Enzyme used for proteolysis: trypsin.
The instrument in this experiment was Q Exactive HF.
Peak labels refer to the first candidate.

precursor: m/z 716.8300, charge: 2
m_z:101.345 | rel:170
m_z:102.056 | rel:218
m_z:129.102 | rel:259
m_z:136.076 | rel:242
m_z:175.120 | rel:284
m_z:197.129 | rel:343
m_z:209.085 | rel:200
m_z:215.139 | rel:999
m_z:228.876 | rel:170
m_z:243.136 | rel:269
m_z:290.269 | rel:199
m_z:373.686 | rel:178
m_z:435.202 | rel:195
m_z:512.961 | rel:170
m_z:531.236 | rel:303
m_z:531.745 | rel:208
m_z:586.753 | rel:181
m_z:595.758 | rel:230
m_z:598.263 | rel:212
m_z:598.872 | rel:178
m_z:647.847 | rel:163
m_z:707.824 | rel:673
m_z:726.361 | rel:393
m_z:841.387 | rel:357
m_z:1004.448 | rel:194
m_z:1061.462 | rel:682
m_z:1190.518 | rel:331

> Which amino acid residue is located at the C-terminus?
Arginine, written R.

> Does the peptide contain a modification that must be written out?
Modifications to report: none.

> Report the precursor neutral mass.
By the relation M = (m/z − 1.00728) × 2, M is 1431.645 Da.

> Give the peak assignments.
a2 (215.14), y8 (1061.46), precursor-H2O^2+ (707.82), y5 (726.36), y6 (841.39), y9 (1190.52), y8^2+ (531.24), y1 (175.12), b2 (243.14), Imm-Y (136.08), y9^2+ (595.76), a1 (102.06), y4 (598.26), y3 (435.20), y7 (1004.45), y9-H2O^2+ (586.75)

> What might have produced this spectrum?
ELEGYDKYMER
Conf.: 90%